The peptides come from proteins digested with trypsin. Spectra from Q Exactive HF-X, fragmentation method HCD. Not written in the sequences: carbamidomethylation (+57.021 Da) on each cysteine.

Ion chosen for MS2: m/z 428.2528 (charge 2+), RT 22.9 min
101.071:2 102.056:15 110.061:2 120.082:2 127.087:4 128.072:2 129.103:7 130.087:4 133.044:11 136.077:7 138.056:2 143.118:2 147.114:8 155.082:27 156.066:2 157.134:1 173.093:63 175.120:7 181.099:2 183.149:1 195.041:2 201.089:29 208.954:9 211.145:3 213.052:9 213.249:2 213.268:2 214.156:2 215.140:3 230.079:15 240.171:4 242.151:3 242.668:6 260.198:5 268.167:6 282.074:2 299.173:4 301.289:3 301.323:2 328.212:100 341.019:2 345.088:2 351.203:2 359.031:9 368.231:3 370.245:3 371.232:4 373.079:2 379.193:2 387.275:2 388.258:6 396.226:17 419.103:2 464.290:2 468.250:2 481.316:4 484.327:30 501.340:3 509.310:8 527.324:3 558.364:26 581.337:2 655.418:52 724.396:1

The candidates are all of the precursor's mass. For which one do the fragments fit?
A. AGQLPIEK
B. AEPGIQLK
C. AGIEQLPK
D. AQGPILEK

Option B.

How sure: 0.99
Peak annotations:
y1	147.114
y2	260.198
y3	388.258
y4	501.340
y5	558.364
y6	655.418
y6^2+	328.212
b2	201.089
b5	468.250
y1-H2O	129.103
y1-NH3	130.087
y3-H2O	370.245
y3-NH3	371.232
a2	173.093
int PG-CO	127.087
int PG	155.082
int IQ-CO	214.156
int IQ	242.151
int PGI	268.167
int GIQ	299.173
int PGIQ	396.226
int PGIQL	509.310
imm Q	101.071
imm E	102.056